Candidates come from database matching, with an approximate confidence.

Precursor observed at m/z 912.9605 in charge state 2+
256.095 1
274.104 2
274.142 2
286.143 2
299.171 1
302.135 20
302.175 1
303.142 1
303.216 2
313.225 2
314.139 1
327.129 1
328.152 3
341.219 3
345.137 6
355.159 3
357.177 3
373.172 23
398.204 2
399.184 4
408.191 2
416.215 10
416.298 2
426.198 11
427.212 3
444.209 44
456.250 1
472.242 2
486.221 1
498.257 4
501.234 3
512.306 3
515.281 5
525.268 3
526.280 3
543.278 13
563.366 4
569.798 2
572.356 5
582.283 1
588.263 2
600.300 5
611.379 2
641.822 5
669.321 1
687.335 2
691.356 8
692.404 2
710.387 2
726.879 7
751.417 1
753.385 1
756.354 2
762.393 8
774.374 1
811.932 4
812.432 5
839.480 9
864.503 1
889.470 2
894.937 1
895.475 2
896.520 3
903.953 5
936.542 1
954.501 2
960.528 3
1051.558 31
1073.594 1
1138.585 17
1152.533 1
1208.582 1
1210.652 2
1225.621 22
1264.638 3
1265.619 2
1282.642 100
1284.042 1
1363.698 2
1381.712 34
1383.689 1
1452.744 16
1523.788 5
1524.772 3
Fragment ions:
y2 +KR 303.216
y3 +L 416.298
y4 +F 563.366
y5 +E 692.404
y6 +F 839.480
y7 +D 954.501
y8 +P 1051.558
y8^2 526.280
y9 +S 1138.585
y9^2 569.798
y10 +S 1225.621
y11 +G 1282.642
y11^2 641.822
y12 +V 1381.712
y12^2 691.356
y13 +A 1452.744
y13^2 726.879
y14 +A 1523.788
y14^2 762.393
y15^2 +V 811.932
b3 +SDV 302.135
b4 +A 373.172
b5 +A 444.209
b6 +V 543.278
b7 +G 600.300
b8 +S 687.335
b9 +S 774.374
y10-17 1208.582
y11-18 1264.638
y11-17 1265.619
y12-18 1363.698
y14-18^2 753.385
b4-18 355.159
b5-18 426.198
b6-18 525.268
b7-18 582.283
b8-18 669.321
b9-18 756.354
a3 274.142
a5 416.215
a6 515.281
precursor-18^2 903.953
int AAVG 299.171
int VAAV 341.219
int DVAA 357.177
y15^2 M+1 812.432
Best match: SDVAAVGSSPDFEFLKR - 0.99
Modifications: none; Theoretical neutral mass: 1823.9054 Da; Precursor mass error: +0.6 ppm; Intensity explained: 85%; Cleavages seen: 14 of 16; Measured neutral mass: 1823.906 Da; Stretches of unproven order: S1-D2, K16-R17

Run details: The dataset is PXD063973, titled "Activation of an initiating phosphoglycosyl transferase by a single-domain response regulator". The sample was taken from Myxococcus xanthus DK 1622. Proteins were proteolysed with trypsin. The measurements used Orbitrap Exploris 480 as the mass spectrometer and HCD for fragmentation.